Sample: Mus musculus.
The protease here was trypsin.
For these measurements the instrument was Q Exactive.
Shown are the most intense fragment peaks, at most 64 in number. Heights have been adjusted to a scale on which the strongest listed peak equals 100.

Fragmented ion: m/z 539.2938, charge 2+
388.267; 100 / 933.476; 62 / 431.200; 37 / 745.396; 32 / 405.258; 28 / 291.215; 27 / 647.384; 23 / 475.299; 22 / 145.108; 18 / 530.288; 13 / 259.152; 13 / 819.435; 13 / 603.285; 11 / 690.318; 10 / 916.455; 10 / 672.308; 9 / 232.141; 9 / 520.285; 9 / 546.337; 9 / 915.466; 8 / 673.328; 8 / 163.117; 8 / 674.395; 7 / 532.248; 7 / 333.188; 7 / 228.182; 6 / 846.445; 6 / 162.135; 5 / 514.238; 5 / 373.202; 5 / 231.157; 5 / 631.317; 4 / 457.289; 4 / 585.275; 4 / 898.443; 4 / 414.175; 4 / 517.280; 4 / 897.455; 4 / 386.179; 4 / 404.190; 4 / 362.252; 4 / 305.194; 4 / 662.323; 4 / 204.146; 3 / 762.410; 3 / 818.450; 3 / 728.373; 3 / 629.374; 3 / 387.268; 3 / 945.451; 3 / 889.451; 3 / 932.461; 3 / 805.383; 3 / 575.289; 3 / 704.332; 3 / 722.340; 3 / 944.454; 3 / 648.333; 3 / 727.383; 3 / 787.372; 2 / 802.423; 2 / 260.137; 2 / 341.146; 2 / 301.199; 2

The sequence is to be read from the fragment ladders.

At charge 2+, a precursor m/z of 539.2938 gives a neutral mass of 1076.573 Da.

y-ion series, C-terminus onward, starting at 19.018 (water plus a proton):
y1 291.215: +272.197 = K(+144.10)
y2 388.267: +97.052 = P
y3 475.299: +87.032 = S
y4 546.337: +71.038 = A
y5 647.384: +101.047 = T
y6 762.410: +115.026 = D
y7 819.435: +57.025 = G
End of the y ladder to MH+: 258.15 = N with the terminal +144.10

With a proton (1.007) as the starting point, the b ladder from the N-terminus reads:
b1 259.152: +258.145 = N with the terminal +144.10
b3 431.200: +172.048 = possibly D + G
b4 532.248: +101.048 = T
b5 603.285: +71.037 = A
b6 690.318: +87.033 = S
b7 787.372: +97.054 = P
MH+ minus water minus the last b ion: 272.20 = K(+144.10)

We match the spectrum to [iTRAQ4plex]-NGDTASPK[iTRAQ4plex], calculated mass 1076.571 Da.

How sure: 0.99
Fragment matches: 291.215 [y1 +K[iTRAQ4plex]] | 388.267 [y2 +P] | 475.299 [y3 +S] | 546.337 [y4 +A] | 647.384 [y5 +T] | 762.410 [y6 +D] | 819.435 [y7 +G] | 259.152 [b1 +[iTRAQ4plex]-N] | 431.200 [b3 +GD] | 532.248 [b4 +T] | 603.285 [b5 +A] | 690.318 [b6 +S] | 787.372 [b7 +P] | 457.289 [y3-H2O] | 629.374 [y5-H2O] | 414.175 [b3-NH3] | 514.238 [b4-H2O] | 585.275 [b5-H2O] | 672.308 [b6-H2O] | 231.157 [a1] | 575.289 [a5] | 662.323 [a6] | 530.288 [precursor-H2O(2+)] | 145.108 [whole tag]